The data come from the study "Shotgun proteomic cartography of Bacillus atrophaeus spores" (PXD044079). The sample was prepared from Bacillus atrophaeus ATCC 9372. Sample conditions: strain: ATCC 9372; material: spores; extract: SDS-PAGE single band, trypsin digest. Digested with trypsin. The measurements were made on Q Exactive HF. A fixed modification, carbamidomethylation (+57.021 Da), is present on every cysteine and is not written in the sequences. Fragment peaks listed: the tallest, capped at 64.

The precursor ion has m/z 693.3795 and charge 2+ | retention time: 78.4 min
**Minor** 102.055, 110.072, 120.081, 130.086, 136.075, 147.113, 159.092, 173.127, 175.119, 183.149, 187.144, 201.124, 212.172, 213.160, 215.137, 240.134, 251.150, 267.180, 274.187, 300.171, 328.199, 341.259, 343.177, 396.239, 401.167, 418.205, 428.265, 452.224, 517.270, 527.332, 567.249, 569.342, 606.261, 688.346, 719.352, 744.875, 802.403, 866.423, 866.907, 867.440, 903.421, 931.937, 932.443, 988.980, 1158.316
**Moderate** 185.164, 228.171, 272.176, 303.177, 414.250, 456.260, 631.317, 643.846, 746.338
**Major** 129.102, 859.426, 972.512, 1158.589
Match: VKWILDNVDGAR (very strong)
Mods: none | Elemental formula: C62H100N18O18 | Calculated mass: 1384.7463 Da | Precursor error: -1.3 ppm | Neutral mass: 1384.744 Da | Order not shown by the fragments: G10-A11
Fragment ions: y1 175.119 | y3 303.177 | y4 418.205 | y5 517.270 | y6 631.317 | y7 746.338 | y8 859.426 | y9 972.512 | y10 1158.589 | y11++ 643.846 | b2 228.171 | b3 414.250 | b4 527.332 | b3-H2O 396.239 | internal WI-CO 272.176 | internal WI 300.171 | internal KWI 428.265 | Imm-W 159.092